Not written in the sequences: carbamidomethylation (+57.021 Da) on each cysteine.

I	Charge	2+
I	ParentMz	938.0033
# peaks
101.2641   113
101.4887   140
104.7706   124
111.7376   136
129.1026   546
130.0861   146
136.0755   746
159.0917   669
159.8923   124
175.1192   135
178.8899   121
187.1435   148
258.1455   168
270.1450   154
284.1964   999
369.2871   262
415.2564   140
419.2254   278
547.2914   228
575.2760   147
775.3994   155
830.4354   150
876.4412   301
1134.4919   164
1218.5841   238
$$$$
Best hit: IGIILM(ox)DNITEVQSGQK (prob. 90%)
Calculated monoisotopic mass: 1873.9819 Da | Source protein: ATP synthase subunit alpha, mitochondrial (Tb427.07.7420, Q9GS23) | Residues: 103-119 | Organism: Trypanosoma brucei
Peaks accounted for: y(4) 419.2254, y(5) +Q 547.2914, y(7) +EV 775.3994, y(8) +T 876.4412, y(11) +DNI 1218.5841, b(3) +IGI 284.1964, y(1)-H2O 129.1026, y(1)-NH3 130.0861, y(2)-NH3 258.1455

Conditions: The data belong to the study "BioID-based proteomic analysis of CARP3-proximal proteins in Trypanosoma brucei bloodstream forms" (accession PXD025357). The specimen is from Trypanosoma brucei. The sample: material: cells; time: bloodstream form. Proteolytic enzyme: trypsin. Analysis was carried out on Q Exactive. Where isotope peaks gave a fragment's charge, it was converted to its singly charged m/z.